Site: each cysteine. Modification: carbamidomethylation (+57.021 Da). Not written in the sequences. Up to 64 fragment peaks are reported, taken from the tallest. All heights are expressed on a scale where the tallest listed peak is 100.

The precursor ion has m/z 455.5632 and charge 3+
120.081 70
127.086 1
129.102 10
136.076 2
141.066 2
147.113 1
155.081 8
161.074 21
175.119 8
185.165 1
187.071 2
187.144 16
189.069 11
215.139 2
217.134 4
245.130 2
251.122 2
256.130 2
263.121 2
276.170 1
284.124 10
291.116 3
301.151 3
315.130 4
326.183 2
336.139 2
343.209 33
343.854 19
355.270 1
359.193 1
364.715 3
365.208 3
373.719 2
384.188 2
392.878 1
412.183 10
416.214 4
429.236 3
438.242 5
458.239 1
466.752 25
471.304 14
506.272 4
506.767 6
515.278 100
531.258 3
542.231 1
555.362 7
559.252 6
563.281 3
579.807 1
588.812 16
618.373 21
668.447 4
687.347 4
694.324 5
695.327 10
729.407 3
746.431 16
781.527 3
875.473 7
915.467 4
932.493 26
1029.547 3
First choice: GMFPGEQFKPAR, confident
Modifications: none
Molecular formula: C62H93N17O16S
Share of listed intensity explained: 84%
Cleavages seen: 9 of 11
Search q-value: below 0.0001
Order not shown by the fragments: G1-M2, P10-A11
Matched peaks:
120.081 immonium F
127.086 int PG-CO
155.081 int PG
161.074 a2+
175.119 y1+
187.071 int GE
189.069 b2+
217.134 int FP-CO
245.130 int FP
276.170 int FK
284.124 int PGE
315.130 int GEQ
326.183 y3-NH3+
336.139 b3+
343.209 y3+
343.854 y9+++
365.208 y6-NH3++
373.719 y6++
392.878 y10+++
412.183 int PGEQ
429.236 y7-H2O++
438.242 y7++
458.239 y8-NH3++
466.752 y8++
471.304 y4+
506.272 y9-H2O++
506.767 y9-NH3++
515.278 y9++
559.252 int PGEQF
579.807 y10-H2O++
588.812 y10++
618.373 y5+
687.347 int PGEQFK
729.407 y6-NH3+
746.431 y6+
875.473 y7+
915.467 y8-NH3+
932.493 y8+
1029.547 y9+

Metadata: Sample from Homo sapiens. Conditions of this sample: material: retinal pigment epithelium, organelle-enriched fraction; clinical group: no AMD (Minnesota Grading System stage 1). The digestion used trypsin. The experiment used Orbitrap Fusion Lumos as its mass spectrometer.